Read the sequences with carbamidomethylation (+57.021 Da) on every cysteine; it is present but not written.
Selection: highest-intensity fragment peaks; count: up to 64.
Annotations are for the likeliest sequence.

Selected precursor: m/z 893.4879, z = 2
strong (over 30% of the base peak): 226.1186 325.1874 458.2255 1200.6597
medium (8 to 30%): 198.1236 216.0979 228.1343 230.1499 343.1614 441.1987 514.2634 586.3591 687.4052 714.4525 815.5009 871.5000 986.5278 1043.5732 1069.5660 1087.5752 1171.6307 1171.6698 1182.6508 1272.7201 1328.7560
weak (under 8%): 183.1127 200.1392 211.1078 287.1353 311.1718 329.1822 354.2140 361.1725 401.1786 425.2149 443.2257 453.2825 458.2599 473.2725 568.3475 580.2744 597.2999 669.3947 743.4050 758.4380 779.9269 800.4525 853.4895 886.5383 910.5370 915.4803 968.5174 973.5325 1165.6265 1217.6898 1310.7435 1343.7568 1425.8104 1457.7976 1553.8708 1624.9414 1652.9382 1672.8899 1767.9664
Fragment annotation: 361.1725 y3, 458.2255 y4, 800.4525 y7, 915.4803 y8, 1043.5732 y9, 1171.6698 y10, 1272.7201 y11, 1343.7568 y12, 1457.7976 y13, 779.9269 y14^2+, 1672.8899 y15, 228.1343 b2, 329.1822 b3, 443.2257 b4, 514.2634 b5, 743.4050 b7, 871.5000 b8, 986.5278 b9, 1087.5752 b10, 1200.6597 b11, 1328.7560 b12, 1425.8104 b13, 1553.8708 b14, 1652.9382 b15, 343.1614 y3-18, 441.1987 y4-17, 211.1078 b2-17, 311.1718 b3-18, 425.2149 b4-18, 597.2999 b6-18, 853.4895 b8-18, 968.5174 b9-18, 1069.5660 b10-18, 1182.6508 b11-18, 1310.7435 b12-18, 200.1392 a2, 1624.9414 a15, 198.1236 internal PQ-28, 216.0979 internal NT, 226.1186 internal PQ, 230.1499 internal TK, 287.1353 internal TNA, 325.1874 internal PQV, 354.2140 internal KPQ, 401.1786 internal NTNA, 453.2825 internal KPQV, 458.2599 internal KDTI, 473.2725 internal TKKD
Candidates, best first:
1) LNTNATKKDTIKPQVD - 99%
Modified residues: none; Theoretical neutral mass: 1784.9632 Da; Matched intensity: 84%; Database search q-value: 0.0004; Organism: Caenorhabditis elegans; Precursor neutral mass: 1784.961 Da; Cleavage: one end was not made by the enzyme; Order not fixed by the main ion series: none

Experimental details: Sample from Caenorhabditis elegans. Sample details: strain: syp-4::ha(ie29); gfp::cosa-1(meIs8); genotype: HA-tagged SYP-4, GFP-tagged COSA-1; material: meiotic nuclei from germline; time: young adult (48 hours after L1); medium: peptone-enriched nematode growth medium with E. coli OP50; treatment: bait: anti-HA antibody (SYP-4::HA); extract: anti-HA immunoprecipitation, in-gel digestion. Digestion of the proteins employed chymotrypsin.